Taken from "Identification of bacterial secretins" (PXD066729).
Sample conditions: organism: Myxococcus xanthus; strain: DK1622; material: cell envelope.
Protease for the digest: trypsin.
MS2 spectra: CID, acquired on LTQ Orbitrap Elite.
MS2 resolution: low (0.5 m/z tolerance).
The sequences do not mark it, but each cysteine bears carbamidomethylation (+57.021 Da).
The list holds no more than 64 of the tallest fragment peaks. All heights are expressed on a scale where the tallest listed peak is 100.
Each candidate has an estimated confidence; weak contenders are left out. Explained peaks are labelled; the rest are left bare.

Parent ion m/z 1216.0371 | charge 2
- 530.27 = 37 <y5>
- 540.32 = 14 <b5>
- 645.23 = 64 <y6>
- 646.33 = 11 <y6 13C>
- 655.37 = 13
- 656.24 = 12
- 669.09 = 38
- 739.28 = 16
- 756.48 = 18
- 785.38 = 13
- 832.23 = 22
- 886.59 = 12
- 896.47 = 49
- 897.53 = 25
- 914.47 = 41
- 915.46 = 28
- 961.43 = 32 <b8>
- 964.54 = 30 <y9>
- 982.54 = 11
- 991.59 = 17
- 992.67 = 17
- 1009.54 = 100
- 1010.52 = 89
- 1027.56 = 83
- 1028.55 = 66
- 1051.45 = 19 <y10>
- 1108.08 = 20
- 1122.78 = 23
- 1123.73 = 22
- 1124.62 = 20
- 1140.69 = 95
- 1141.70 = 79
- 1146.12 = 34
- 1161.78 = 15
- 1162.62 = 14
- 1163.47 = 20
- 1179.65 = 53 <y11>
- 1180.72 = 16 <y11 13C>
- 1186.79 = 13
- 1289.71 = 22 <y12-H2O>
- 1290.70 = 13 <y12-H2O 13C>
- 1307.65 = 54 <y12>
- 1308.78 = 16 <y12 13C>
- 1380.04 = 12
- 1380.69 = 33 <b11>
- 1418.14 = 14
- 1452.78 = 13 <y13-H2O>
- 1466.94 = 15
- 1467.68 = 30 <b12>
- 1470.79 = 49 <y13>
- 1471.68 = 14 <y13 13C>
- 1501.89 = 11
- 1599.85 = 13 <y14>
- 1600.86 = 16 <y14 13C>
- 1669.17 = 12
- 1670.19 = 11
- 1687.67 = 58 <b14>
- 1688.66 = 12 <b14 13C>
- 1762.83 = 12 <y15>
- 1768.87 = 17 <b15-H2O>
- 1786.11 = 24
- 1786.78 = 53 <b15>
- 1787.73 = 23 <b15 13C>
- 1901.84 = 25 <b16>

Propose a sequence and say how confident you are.
(-17.03)-QDIAEEYEYQQSGYVDPNTAK
Confidence in the match: almost certain

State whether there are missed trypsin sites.
It has none.

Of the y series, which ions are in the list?
y5, y6, y9, y10, y11, y12, y13, y14 and y15.

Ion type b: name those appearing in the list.
b5, b8, b11, b12, b14, b15 and b16.

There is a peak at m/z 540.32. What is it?
The ion observed at m/z 540.32 is b5. It represents the first 5 residues (QDIAE), charge 1+.